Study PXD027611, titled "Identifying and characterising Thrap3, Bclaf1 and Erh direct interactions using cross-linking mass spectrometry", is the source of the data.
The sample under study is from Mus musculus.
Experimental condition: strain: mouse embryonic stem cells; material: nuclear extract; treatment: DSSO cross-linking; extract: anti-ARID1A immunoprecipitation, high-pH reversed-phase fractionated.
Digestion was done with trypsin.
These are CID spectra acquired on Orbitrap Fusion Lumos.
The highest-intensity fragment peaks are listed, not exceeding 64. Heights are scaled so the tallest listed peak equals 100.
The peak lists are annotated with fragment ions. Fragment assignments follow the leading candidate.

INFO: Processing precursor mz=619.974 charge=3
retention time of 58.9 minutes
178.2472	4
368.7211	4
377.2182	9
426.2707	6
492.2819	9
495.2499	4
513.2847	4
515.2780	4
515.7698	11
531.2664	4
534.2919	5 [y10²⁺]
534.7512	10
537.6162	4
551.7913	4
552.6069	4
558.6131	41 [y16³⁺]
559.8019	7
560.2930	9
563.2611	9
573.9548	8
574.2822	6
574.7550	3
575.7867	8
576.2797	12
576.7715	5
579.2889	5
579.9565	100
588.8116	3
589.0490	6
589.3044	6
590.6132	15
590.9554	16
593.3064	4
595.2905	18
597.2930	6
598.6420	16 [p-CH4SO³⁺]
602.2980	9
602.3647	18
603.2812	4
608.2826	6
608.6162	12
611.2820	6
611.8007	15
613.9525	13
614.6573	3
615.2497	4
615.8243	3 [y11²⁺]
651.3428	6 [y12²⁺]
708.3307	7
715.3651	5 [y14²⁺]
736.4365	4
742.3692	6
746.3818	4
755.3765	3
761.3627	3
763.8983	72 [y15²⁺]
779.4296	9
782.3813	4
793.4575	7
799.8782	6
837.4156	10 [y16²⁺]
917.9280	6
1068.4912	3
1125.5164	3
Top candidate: SPM(+15.99)PGAAYPRPGMLPGSR
Posterior probability: 90%
Modified residues: oxidation on M3 | Chemical formula: C80H128N24O23S2 | Theoretical neutral mass: 1856.9026 Da | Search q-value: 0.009 | Source protein: SWI/SNF-related matrix-associated actin-dependent regulator of chromatin subfamily D member 1 (Smarcd1, Q61466) | Species: Mus musculus | Precursor neutral mass: 1856.900 Da | Residues whose order the peaks leave open: S1-P2, G5-A6, P9-R18